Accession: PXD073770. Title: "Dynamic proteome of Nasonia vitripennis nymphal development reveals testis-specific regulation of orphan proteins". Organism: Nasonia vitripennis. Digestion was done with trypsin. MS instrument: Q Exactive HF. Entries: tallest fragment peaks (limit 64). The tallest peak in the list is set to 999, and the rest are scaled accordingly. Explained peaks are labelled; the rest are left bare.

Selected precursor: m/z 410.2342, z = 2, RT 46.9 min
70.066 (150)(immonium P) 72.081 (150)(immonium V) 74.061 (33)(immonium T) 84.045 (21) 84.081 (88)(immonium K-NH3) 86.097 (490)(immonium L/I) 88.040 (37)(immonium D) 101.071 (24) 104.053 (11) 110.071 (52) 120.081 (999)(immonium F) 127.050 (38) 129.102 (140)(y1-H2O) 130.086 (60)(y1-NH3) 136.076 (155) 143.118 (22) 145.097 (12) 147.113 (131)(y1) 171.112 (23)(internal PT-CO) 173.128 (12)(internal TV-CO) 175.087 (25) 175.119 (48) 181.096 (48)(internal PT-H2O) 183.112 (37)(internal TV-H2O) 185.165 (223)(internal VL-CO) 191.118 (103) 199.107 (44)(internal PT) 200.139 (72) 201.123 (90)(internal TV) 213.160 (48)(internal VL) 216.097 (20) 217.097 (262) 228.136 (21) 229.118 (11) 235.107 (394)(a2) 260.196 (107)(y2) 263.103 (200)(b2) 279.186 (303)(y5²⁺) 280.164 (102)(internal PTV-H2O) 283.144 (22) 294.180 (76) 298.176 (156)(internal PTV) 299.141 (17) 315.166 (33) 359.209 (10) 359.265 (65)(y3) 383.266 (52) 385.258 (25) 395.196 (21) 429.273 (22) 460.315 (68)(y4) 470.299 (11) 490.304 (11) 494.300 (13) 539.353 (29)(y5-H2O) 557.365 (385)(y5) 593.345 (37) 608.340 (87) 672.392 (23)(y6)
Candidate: FDPTVLK (prob. 99%)
Formula: C39H62N8O11
Monoisotopic mass: 818.4538 Da
Mass error: +0.1 ppm
Explained intensity: 78%
Cleavages seen: 6 of 6
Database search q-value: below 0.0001
Observed mass: 818.454 Da
Residues whose order the peaks leave open: none